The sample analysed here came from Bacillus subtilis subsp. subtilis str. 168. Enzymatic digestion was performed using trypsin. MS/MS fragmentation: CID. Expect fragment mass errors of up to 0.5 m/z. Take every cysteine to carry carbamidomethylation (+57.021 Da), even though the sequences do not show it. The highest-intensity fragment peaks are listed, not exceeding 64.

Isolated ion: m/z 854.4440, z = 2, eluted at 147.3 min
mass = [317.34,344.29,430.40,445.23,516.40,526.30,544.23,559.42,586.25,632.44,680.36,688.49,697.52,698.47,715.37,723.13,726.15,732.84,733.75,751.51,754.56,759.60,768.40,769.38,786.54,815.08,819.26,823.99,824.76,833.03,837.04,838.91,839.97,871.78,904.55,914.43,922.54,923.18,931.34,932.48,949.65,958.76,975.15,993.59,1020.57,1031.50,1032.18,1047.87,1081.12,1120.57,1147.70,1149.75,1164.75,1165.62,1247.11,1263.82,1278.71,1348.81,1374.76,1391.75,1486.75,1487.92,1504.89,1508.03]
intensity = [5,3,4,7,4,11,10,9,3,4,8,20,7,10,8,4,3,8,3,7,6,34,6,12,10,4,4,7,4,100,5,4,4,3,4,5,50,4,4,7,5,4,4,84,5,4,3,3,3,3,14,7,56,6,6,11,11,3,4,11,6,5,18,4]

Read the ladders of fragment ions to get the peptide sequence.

Neutral mass 1706.873 Da (precursor m/z 854.4440, 2+).

Stepping through the y ions from the C-terminus, beginning from water plus a proton (19.018):
y? 317.34: +298.32 = a stretch of undetermined residues
y? 430.40: +113.06 = L/I
y? 559.42: +129.02 = E
y? 688.49: +129.07 = E
y? 759.60: +71.11 = A
y? 922.54: +162.94 = Y
y? 993.59: +71.05 = A
y? 1164.75: +171.16 = a gap (could be G + N, in either order)
y? 1263.82: +99.07 = V
The gap from the last y ion to the whole peptide (MH+) is 444.06, which corresponds to a stretch of undetermined residues

b series (read from the N-terminus; start 1.007, a proton):
b? 445.23: +444.22 = a stretch of undetermined residues
b? 544.23: +99.00 = V
b? 715.37: +171.14 = a gap (could be G + N, in either order)
b? 786.54: +71.17 = A
b? 949.65: +163.11 = Y
b? 1020.57: +70.92 = A
b? 1149.75: +129.18 = E
b? 1278.71: +128.96 = E
b? 1391.75: +113.04 = L/I
b? 1504.89: +113.14 = L/I
What remains between the final b ion and the whole peptide (MH+, less water)? 184.98 = a gap (could be A + N, or G + K/Q, in either order)

Partial sequence: [444.22 Da]V[171.14 Da]AYAEELL[184.98 Da]. Mass does not tell L from I, so L stands for either.

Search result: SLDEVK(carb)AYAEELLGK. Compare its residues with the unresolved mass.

- SLDE: calculated 444.186, observed 444.22
- K(carb): calculated 171.101, observed 171.14
- GK: calculated 185.116, observed 184.98
Whole peptide: calculated 1706.873 Da, measured 1706.873.

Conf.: 0.90
Peak assignments: 317.34 = y3; 430.40 = y4; 559.42 = y5; 688.49 = y6; 759.60 = y7; 922.54 = y8; 993.59 = y9; 1164.75 = y10; 1263.82 = y11; 632.44 = y11++; 754.56 = y13++; 445.23 = b4; 544.23 = b5; 715.37 = b6; 786.54 = b7; 949.65 = b8; 1020.57 = b9; 1149.75 = b10; 1278.71 = b11; 1391.75 = b12; 1504.89 = b13; 904.55 = y8-H2O; 1147.70 = y10-NH3; 526.30 = b5-H2O; 697.52 = b6-H2O; 698.47 = b6-NH3; 768.40 = b7-H2O; 769.38 = b7-NH3; 932.48 = b8-NH3; 1486.75 = b13-H2O; 516.40 = a5; 1165.62 = y10 M+1